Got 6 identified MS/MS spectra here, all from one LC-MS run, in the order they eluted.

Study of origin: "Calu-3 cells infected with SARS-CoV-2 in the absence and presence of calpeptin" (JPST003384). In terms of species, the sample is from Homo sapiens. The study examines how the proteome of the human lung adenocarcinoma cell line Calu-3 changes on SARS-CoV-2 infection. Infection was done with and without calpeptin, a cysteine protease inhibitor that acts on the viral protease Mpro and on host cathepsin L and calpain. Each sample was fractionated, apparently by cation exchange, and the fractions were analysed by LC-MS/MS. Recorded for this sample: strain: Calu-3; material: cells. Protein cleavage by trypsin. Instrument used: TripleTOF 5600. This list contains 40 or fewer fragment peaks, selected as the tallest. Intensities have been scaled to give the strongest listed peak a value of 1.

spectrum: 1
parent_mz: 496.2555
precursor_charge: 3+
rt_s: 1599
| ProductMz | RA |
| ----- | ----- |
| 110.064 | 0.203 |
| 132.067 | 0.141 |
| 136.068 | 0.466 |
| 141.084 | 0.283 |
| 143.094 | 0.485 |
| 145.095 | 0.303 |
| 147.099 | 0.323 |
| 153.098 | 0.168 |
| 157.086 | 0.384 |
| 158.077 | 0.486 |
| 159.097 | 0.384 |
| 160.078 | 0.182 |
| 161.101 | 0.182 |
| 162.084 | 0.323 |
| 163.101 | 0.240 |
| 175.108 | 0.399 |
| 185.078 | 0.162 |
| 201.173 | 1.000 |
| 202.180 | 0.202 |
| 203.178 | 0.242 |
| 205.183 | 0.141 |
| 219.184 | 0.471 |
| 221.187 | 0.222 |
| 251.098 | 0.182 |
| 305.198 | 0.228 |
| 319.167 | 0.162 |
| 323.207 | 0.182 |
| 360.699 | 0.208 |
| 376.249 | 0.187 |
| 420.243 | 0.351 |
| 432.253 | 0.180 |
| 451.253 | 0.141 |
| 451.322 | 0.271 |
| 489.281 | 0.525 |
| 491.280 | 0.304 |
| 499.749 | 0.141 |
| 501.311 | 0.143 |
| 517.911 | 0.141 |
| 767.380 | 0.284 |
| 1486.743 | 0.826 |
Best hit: (+304.21)-GRSDYDGIGSR
How sure: 90%
Modified residues: an iTRAQ 8-plex tag on the N-terminus; Monoisotopic mass: 1485.7479 Da; Matched intensity: 14%
Explained peaks: 489.281 = y5, 767.380 = y7, 360.699 = b4 2+, 432.253 = y4, 319.167 = y3, 501.311 = b2-NH3, 499.749 = b6 2+

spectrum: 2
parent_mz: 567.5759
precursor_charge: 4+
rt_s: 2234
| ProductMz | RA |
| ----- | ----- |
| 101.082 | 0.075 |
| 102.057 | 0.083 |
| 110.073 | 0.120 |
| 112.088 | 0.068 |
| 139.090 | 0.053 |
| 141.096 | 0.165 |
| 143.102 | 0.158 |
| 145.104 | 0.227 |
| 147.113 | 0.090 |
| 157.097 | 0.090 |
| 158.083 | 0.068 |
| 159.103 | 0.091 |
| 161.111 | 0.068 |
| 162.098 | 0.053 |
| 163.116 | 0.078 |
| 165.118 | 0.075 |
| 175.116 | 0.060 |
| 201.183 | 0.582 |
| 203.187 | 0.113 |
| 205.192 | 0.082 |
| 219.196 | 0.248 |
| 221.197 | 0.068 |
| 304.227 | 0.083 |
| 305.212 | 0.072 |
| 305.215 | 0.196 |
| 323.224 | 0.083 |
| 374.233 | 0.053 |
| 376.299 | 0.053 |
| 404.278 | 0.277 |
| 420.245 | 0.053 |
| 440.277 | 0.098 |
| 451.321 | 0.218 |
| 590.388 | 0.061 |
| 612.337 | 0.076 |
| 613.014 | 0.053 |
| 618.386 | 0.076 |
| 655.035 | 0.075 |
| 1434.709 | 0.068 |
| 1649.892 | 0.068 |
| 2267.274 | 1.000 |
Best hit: (+304.21)-VVDRDSEEAEIIRK(+304.21)
How sure: 90%
Modified residues: an iTRAQ 8-plex tag on the N-terminus and an iTRAQ 8-plex tag on K14; Monoisotopic mass: 2266.2742 Da; Matched intensity: 19%
Explained peaks: 404.278 = b1, 451.321 = y1, 305.215 = whole tag, 618.386 = b3, 112.088 = immonium R-NH3, 1434.709 = b10, 1649.892 = y11, 590.388 = a3

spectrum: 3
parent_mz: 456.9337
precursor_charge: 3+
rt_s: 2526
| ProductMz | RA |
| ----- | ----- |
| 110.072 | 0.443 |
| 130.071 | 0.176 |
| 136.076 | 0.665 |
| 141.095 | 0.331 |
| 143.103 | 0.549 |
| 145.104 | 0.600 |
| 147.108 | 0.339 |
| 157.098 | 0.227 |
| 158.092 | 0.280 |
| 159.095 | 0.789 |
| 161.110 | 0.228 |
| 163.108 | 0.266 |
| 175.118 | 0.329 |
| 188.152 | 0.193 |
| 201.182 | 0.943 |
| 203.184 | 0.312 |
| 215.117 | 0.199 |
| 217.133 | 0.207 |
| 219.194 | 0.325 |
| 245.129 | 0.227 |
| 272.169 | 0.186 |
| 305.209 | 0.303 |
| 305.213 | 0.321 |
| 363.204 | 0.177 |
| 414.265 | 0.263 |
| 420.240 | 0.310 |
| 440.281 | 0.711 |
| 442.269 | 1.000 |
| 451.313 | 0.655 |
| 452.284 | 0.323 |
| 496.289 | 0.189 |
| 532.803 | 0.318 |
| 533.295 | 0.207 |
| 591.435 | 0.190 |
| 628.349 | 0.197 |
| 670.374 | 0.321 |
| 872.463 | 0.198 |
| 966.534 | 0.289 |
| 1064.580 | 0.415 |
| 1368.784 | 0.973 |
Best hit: (+304.21)-HTVDVQLPR
How sure: 90%
Modified residues: an iTRAQ 8-plex tag on the N-terminus; Monoisotopic mass: 1367.7828 Da; Matched intensity: 26%
Explained peaks: 442.269 = b1, 1368.784 = p, 110.072 = immonium H, 175.118 = y1, 305.213 = whole tag, 966.534 = b6-H2O, 158.092 = y1-NH3, 496.289 = y4-NH3, 272.169 = y2

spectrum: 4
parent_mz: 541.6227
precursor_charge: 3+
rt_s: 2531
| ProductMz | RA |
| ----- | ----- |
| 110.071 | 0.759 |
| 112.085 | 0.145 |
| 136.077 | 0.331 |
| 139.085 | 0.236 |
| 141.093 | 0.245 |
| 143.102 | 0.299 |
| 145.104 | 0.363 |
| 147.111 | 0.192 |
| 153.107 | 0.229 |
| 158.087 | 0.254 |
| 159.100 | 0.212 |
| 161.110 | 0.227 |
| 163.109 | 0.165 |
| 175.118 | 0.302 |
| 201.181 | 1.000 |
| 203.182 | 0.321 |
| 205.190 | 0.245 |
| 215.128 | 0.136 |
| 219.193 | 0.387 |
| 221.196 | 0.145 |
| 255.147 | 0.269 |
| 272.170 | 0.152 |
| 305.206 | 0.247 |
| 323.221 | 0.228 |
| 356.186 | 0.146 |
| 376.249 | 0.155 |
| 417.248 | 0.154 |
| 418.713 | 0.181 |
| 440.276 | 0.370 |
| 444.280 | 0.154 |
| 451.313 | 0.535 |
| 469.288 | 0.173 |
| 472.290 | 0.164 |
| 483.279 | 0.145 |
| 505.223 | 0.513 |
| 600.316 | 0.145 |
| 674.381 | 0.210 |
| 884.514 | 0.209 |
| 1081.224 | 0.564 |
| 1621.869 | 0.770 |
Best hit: (+304.21)-RC(+45.99)EPIAMTVPR
How sure: 90%
Modified residues: an iTRAQ 8-plex tag on the N-terminus and methylthio (MMTS) blocking on C2; Monoisotopic mass: 1621.8409 Da; Matched intensity: 11%
Explained peaks: 175.118 = y1, 255.147 = y2-NH3, 884.514 = y8, 418.713 = b4 2+, 472.290 = y4, 272.170 = y2

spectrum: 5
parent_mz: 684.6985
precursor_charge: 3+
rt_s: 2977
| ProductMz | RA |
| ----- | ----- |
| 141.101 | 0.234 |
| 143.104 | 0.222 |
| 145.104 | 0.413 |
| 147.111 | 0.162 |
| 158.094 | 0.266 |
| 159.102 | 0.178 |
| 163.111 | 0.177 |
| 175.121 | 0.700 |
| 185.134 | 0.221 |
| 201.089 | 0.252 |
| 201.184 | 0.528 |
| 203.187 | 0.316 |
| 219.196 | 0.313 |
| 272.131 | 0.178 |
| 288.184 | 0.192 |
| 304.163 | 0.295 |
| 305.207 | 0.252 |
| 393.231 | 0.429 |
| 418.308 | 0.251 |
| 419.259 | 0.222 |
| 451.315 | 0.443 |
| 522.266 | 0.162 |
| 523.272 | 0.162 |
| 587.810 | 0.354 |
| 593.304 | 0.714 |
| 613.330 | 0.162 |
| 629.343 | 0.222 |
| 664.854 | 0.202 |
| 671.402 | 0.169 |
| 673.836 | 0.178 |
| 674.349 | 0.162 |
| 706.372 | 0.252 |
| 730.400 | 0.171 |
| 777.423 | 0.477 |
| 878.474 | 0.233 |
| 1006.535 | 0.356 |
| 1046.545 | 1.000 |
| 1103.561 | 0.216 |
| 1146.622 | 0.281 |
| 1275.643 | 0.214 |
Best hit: (+304.21)-NRLENDGATALAEAFR
How sure: 99%
Modified residues: an iTRAQ 8-plex tag on the N-terminus; Monoisotopic mass: 2051.0703 Da; Matched intensity: 51%
Explained peaks: 1046.545 = b6, 593.304 = y5, 175.121 = y1, 777.423 = y7, 393.231 = y3, 1006.535 = y10, 587.810 = b8 2+, 158.094 = y1-NH3, 878.474 = y8, 419.259 = b1, 1103.561 = b7, 1275.643 = b9, 664.854 = b10-H2O 2+, 288.184 = b2 2+, 730.400 = b11 2+, 671.402 = b3-NH3, 522.266 = y4

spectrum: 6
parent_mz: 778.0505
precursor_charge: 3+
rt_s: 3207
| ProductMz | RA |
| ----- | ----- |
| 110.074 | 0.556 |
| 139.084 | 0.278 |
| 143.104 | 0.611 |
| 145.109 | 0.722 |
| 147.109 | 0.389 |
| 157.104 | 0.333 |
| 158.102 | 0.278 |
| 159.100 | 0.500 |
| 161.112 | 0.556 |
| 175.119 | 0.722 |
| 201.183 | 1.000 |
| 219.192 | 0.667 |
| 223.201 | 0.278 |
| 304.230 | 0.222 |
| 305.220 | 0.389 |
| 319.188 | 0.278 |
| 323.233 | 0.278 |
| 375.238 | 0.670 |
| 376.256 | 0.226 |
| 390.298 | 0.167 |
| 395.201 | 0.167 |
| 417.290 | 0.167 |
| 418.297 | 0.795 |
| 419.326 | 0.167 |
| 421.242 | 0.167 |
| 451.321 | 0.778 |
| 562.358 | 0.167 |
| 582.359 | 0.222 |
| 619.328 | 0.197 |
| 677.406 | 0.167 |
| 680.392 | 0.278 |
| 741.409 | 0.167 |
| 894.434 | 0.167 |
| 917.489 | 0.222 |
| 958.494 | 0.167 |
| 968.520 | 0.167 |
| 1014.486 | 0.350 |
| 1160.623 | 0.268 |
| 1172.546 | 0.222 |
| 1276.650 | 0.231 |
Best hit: (+304.21)-IFDFDDDGTLNREDLSR
How sure: 90%
Modified residues: an iTRAQ 8-plex tag on the N-terminus; Monoisotopic mass: 2331.1286 Da; Matched intensity: 22%
Explained peaks: 418.297 = b1, 175.119 = y1, 375.238 = y3, 680.392 = b3, 1160.623 = y10, 1172.546 = b7, 390.298 = a1